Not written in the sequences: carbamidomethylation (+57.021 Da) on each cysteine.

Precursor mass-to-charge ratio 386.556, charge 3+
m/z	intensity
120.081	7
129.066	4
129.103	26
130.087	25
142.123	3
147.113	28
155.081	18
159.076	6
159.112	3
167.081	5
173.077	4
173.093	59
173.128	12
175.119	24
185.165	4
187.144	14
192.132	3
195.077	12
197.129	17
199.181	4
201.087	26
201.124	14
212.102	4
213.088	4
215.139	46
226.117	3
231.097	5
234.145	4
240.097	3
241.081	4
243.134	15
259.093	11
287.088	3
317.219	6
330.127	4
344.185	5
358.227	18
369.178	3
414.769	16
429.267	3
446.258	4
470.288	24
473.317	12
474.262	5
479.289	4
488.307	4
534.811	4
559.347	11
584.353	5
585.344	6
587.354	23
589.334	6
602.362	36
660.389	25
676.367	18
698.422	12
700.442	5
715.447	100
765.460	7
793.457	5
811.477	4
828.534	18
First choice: AEEILERGLK (very high, 99%)
PTMs: none | Monoisotopic mass: 1156.6452 Da | Bonds covered: 7 of 9 | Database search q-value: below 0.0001 | Neutral mass: 1156.646 Da
Labelled peaks: 715.45 = y6 | 173.09 = a2 | 215.14 = internal-EI-CO | 602.36 = y5 | 147.11 = y1 | 201.09 = b2 | 129.10 = y1-H2O | 130.09 = y1-NH3 | 470.29 = y8-H2O++ | 828.53 = y7 | 358.23 = y6++ | 414.77 = y7++ | 243.13 = internal-EI | 473.32 = y4 | 698.42 = y6-NH3 | 259.09 = internal-EE | 317.22 = y3 | 585.34 = y5-NH3 | 231.10 = internal-EE-CO | 584.35 = y5-H2O | 534.81 = y9-H2O++ | 479.29 = y8++ | 330.13 = b3 | 241.08 = internal-EE-H2O | 159.11 = y3++

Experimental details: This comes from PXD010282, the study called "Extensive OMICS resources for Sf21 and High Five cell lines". Species listed for the study: Spodoptera frugiperda and Trichoplusia ni. Recorded for this sample: strain: High Five; material: cells; extract: tryptic peptides, high pH reversed-phase prefractionated; method: MaxQuant Andromeda peak list, HCD FTMS. Digestion protease: trypsin. Fragment m/z values are singly charged equivalents where a charge could be assigned, and as recorded otherwise.